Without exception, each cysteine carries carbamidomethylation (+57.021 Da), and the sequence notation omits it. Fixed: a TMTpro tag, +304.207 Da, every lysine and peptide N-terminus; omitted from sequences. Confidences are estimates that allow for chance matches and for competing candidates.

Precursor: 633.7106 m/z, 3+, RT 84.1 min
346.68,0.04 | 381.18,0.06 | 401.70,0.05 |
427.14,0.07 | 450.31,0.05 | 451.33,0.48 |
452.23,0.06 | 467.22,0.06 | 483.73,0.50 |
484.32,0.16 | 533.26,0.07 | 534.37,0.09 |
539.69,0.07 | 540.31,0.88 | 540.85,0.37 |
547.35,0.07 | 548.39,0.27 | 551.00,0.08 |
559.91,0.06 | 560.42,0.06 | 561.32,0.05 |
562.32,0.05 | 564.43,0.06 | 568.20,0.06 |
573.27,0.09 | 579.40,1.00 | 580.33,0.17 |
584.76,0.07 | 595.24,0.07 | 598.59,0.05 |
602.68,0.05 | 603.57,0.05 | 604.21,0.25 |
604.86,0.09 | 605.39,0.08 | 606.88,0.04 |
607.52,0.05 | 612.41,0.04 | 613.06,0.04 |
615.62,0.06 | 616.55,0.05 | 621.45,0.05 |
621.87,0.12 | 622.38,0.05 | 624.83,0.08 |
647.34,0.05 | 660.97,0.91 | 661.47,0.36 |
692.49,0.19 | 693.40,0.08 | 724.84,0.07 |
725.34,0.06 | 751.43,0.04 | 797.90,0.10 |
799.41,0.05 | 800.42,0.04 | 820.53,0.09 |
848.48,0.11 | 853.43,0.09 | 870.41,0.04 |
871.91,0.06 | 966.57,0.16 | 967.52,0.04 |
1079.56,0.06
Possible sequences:
1. SNAEFLLQIQK: high, 99%
Modifications: only the fixed ones
Calculated mass: 1898.1122 Da
Mass error: -1.2 ppm
Share of listed intensity explained: 56%
Cleavages seen: 6 of 10
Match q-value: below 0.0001
Organism: Streptomyces formicae
Neutral mass: 1898.110 Da
Residues the ladder does not order: S1-F5
Identified fragments: 451.33: y1, 452.23: y1 isotope, 483.73: b6++, 540.31: b7++, 579.40: y2, 580.33: y2 isotope, 604.21: b8++, 660.97: b9++, 692.49: y3, 693.40: y3 isotope, 820.53: y4, 853.43: b5, 966.57: b6, 967.52: b6 isotope, 1079.56: b7

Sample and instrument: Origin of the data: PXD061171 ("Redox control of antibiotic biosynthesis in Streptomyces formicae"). The specimen is from Streptomyces formicae. Recorded for this sample: material: whole-cell biomass; medium: SFM agar; time: 5 days growth. Digestion of the proteins employed trypsin. Instrument: Orbitrap Eclipse; fragmentation: CID. Fragment m/z values are accurate only to about 0.5.